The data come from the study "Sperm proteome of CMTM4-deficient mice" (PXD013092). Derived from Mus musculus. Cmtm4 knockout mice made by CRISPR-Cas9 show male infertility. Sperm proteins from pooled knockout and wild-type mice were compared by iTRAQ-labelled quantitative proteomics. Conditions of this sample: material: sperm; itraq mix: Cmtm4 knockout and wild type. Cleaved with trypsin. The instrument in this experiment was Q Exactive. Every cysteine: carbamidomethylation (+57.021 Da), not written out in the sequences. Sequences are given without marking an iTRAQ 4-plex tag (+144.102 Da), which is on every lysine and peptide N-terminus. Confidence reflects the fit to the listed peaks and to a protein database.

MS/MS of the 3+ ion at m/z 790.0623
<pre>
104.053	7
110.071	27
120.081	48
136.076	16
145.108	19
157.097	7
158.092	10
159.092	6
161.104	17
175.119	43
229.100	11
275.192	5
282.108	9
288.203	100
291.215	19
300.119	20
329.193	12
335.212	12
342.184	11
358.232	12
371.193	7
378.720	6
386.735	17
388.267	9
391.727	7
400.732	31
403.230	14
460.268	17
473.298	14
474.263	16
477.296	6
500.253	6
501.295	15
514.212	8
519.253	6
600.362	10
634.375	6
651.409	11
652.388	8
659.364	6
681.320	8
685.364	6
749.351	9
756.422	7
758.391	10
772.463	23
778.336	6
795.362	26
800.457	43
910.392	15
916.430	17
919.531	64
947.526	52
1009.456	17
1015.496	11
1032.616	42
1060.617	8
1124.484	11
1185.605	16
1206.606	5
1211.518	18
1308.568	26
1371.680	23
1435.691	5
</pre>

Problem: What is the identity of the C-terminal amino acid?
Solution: Arginine (R)

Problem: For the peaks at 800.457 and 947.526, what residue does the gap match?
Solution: A residue mass of 147.068, that of phenylalanine (F), matches the observed gap of 147.069.

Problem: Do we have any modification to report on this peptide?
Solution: No.

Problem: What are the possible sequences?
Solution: GRPITMFIPSDVDNYDDIR
Chance of being right: 99%

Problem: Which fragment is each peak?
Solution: Imm-M (104.053), Imm-F (120.081), Imm-Y (136.076), cleaved tag (145.108), y1-NH3 (158.092), y1 (175.119), internal PSD-H2O (282.108), y2 (288.203), internal PSD (300.119), b5(2+) (335.212), b2 (358.232), b6-H2O(2+) (391.727), b6(2+) (400.732), y3 (403.230), b7(2+) (474.263), internal PSDVD (514.212), b5-H2O (651.409), b5-NH3 (652.388), y5 (681.320), a6 (772.463), y6-NH3 (778.336), y6 (795.362), b6 (800.457), y7 (910.392), a7 (919.531), b7 (947.526), y8 (1009.456), a8 (1032.616), b8 (1060.617), y9 (1124.484), y10 (1211.518), y11 (1308.568)

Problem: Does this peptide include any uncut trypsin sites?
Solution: None present.

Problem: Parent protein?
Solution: Echinoderm microtubule-associated protein-like 4 (Eml4, Q3UMY5), residues 244 to 262.